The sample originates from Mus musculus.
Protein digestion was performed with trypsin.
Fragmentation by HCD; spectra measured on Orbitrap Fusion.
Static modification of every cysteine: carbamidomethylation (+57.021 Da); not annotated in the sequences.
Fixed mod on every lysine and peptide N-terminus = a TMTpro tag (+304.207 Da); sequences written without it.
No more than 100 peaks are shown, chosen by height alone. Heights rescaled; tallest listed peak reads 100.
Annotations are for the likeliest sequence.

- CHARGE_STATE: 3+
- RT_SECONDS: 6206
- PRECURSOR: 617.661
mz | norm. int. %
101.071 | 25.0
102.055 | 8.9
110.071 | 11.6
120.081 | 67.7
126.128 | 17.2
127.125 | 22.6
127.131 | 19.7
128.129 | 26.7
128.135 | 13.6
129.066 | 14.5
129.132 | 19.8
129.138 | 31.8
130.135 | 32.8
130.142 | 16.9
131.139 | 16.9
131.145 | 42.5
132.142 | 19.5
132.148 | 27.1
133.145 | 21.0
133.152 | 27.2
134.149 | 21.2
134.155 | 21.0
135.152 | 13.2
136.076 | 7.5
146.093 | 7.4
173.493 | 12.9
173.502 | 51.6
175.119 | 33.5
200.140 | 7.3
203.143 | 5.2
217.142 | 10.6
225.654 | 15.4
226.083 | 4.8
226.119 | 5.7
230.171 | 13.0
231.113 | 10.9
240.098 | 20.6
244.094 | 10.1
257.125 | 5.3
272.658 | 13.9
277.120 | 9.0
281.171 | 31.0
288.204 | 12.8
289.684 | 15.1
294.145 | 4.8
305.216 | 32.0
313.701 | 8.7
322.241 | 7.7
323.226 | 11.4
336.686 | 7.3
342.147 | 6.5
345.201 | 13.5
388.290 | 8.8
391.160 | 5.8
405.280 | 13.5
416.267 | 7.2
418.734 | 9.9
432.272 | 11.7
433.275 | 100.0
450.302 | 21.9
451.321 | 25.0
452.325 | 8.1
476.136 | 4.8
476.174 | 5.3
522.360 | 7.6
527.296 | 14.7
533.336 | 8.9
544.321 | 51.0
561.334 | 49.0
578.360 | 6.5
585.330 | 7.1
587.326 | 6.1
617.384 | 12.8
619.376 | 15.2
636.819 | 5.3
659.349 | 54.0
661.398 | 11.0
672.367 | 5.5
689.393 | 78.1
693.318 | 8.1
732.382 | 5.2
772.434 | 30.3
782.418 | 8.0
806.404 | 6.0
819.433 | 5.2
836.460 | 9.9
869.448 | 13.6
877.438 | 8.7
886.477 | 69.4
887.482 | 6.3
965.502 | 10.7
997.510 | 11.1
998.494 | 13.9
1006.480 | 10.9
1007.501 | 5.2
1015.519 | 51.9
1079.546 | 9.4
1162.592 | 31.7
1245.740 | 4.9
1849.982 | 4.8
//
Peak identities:
433.275 → b1+
689.393 → b3+
886.477 → y7+
120.081 → immonium F
659.349 → y5+
1015.519 → y8+
544.321 → y4+
561.334 → b2+
131.145 → reporter
175.119 → y1+
130.135 → reporter
305.216 → intact tag
129.138 → reporter
1162.592 → y9+
772.434 → y6+
133.152 → reporter
132.148 → reporter
128.129 → reporter
101.071 → immonium Q
127.125 → reporter
134.149 → reporter
133.145 → reporter
134.155 → reporter
129.132 → reporter
127.131 → reporter
132.142 → reporter
126.128 → reporter
130.142 → reporter
131.139 → reporter
527.296 → y4-NH3+
998.494 → y8-NH3+
869.448 → y7-NH3+
128.135 → reporter
405.280 → a1+
135.152 → reporter
288.204 → y2+
997.510 → y8-H2O+
661.398 → a3+
965.502 → b5+
244.094 → int. EN
836.460 → b4+
1079.546 → b6+
277.120 → int. FE
102.055 → immonium E
533.336 → a2+
416.267 → y3+
887.482 → y7+ isotope
391.160 → int. FEN
672.367 → b3-NH3+
636.819 → y10-H2O++
257.125 → int. QQ
819.433 → b4-NH3+
226.083 → int. EN-H2O
Putative IDs: {"QQQFENLDQQLR": "almost certain"}
PTMs: only the fixed ones
Matched intensity: 71%
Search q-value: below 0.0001
Species: Mus musculus